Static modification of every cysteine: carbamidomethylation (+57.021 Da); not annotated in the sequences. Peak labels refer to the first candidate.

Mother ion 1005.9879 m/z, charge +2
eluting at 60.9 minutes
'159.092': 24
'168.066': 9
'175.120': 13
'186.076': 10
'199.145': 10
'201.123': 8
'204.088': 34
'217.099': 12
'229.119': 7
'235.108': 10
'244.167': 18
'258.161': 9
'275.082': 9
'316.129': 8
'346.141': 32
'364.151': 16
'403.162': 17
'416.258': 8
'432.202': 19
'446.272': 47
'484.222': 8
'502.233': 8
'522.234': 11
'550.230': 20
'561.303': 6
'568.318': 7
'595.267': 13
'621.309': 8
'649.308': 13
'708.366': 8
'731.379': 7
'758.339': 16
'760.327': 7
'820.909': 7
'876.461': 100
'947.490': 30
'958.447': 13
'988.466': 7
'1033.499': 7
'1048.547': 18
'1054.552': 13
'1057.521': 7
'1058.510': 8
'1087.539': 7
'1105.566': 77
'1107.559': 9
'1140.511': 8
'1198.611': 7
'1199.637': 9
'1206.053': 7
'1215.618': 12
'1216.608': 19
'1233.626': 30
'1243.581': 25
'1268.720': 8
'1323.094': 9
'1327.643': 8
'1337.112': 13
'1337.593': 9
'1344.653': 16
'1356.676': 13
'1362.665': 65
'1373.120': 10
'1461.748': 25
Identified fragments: {"159.092": "W immonium", "175.120": "y1", "201.123": "int SL", "217.099": "b2-H2O", "229.119": "int VE", "235.108": "b2", "316.129": "int EW", "346.141": "b3-H2O", "364.151": "b3", "403.162": "int SEW", "446.272": "y4", "502.233": "int SEWV", "522.234": "a4", "550.230": "b4", "561.303": "y5", "621.309": "a5", "649.308": "b5", "708.366": "y6", "731.379": "y14^2+", "760.327": "b6-H2O", "876.461": "y8", "947.490": "y9", "1048.547": "y10", "1087.539": "y11-H2O", "1105.566": "y11", "1215.618": "y12-H2O", "1216.608": "y12-NH3", "1233.626": "y12", "1344.653": "y13-H2O", "1362.665": "y13", "1461.748": "y14"}
Leading candidate: FSEWVEQGTAPAFDASLR
Posterior probability: 90%
Modified residues: none
Monoisotopic mass: 2009.9483 Da
Precursor mass error: +6.4 ppm
Intensity explained: 65%
Backbone bonds with an ion: 13 of 17
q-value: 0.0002
Order taken from the database: F1-S2, P11-A12, A15-L17

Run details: Experimental condition: organism: Arabidopsis thaliana; strain: Columbia; material: submerged culture medium; genotype: wild type; medium: B5 liquid medium with 1% sucrose; extract: Lys-C/trypsin digest. Protease: trypsin. The mass spectrometer used was Q Exactive, with HCD as the fragmentation method.